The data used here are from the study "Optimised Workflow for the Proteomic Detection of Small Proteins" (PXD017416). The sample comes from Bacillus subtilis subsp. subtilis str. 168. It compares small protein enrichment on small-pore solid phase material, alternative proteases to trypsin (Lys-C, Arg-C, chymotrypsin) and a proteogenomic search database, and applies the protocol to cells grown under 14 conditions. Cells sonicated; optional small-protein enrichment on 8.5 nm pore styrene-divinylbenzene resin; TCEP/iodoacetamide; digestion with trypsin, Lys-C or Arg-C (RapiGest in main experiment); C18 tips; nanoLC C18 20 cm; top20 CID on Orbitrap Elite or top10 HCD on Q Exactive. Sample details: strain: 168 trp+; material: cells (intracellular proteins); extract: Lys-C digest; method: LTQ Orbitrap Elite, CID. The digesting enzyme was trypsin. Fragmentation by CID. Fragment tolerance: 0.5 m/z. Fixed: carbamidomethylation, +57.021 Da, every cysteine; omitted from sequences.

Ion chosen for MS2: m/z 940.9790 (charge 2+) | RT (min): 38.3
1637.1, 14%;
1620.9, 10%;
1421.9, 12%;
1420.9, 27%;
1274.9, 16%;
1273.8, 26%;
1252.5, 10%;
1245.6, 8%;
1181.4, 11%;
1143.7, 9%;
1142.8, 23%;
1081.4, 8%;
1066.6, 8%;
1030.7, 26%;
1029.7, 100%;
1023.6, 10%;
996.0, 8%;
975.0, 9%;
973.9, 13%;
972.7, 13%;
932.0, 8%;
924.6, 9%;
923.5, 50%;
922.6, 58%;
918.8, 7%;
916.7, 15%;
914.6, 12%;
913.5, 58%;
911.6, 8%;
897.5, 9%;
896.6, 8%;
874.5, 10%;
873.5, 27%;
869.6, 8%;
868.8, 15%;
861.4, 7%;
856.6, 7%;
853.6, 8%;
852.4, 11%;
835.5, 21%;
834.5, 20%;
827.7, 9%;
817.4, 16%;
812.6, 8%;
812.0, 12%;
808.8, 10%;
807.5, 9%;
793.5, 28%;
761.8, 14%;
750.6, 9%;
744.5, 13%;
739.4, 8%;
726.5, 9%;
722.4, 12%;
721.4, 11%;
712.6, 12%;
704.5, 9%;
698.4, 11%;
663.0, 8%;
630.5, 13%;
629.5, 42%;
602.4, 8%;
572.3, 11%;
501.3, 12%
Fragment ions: [(629.5, "y5"), (744.5, "y6"), (873.5, "y7"), (972.7, "y8"), (1029.7, "y9"), (1142.8, "y10"), (1273.8, "y11"), (1420.9, "y12"), (812.0, "y14²⁺"), (897.5, "y16²⁺"), (739.4, "b7"), (852.4, "b8"), (1252.5, "b12"), (1620.9, "b15"), (726.5, "y6-H2O"), (856.6, "y7-NH3"), (721.4, "b7-H2O"), (722.4, "b7-NH3"), (834.5, "b8-H2O"), (835.5, "b8-NH3"), (761.8, "y13²⁺ or b14²⁺"), (932.0, "precursor-H2O²⁺"), (630.5, "y5 iso1"), (874.5, "y7 iso1"), (1030.7, "y9 iso1"), (1143.7, "y10 iso1"), (1274.9, "y11 iso1"), (1421.9, "y12 iso1")]
Candidate sequences:
#1 SGNTTFMIGVEDIRVNK [0.99]
Precursor mass error: -1.5 ppm | Matched intensity: 51% | Bonds covered: 11 of 16 | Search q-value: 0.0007 | Taxon: Bacillus subtilis